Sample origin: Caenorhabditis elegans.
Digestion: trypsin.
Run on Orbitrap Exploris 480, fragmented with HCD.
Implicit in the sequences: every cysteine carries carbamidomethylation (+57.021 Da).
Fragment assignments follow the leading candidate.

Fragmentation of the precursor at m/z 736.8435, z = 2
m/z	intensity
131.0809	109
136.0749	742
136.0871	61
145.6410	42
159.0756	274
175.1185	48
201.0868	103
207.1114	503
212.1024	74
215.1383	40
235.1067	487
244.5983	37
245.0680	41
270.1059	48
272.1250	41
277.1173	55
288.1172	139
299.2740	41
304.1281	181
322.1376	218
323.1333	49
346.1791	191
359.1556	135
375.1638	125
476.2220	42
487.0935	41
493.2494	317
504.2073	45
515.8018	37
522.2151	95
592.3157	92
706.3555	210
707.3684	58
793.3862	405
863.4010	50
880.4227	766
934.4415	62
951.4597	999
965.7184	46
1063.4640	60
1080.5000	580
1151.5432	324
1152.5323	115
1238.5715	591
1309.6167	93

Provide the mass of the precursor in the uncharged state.
Taking the proton mass 1.00728 off the m/z and then multiplying by 2 gives 1471.672 Da.

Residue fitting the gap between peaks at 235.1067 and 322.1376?
The gap comes to 87.0309. The residue that fits is serine (S), residue mass 87.0320.

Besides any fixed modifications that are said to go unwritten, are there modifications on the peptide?
No, there is none to report.

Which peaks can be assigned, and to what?
175.1185 = y1 +R, 346.1791 = y3 +GN, 493.2494 = y4 +F, 592.3157 = y5 +V, 706.3555 = y6 +N, 793.3862 = y7 +S, 880.4227 = y8 +S, 951.4597 = y9 +A, 1080.5000 = y10 +E, 1151.5432 = y11 +A, 1238.5715 = y12 +S, 1309.6167 = y13 +A, 235.1067 = b2 +YA, 322.1376 = b3 +S, 522.2151 = b5 +AE, 476.2220 = y4-NH3, 863.4010 = y8-NH3, 934.4415 = y9-NH3, 1063.4640 = y10-NH3, 304.1281 = b3-H2O, 375.1638 = b4-H2O, 504.2073 = b5-H2O, 207.1114 = a2, 131.0809 = internal AS-CO, 159.0756 = internal AS, 201.0868 = internal AE, 270.1059 = internal SAE-H2O, 272.1250 = internal AEA, 288.1172 = internal SAE, 359.1556 = internal ASAE, 136.0749 = imm. Y

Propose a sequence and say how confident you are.
YASAEASSNVFGNR
Conf.: 0.99

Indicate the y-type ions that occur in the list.
y1, y3, y4, y5, y6, y7, y8, y9, y10, y11, y12 and y13.

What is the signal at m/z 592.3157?
Peak m/z 592.3157 -> y5: the last 5 residues (VFGNR), charge 1+.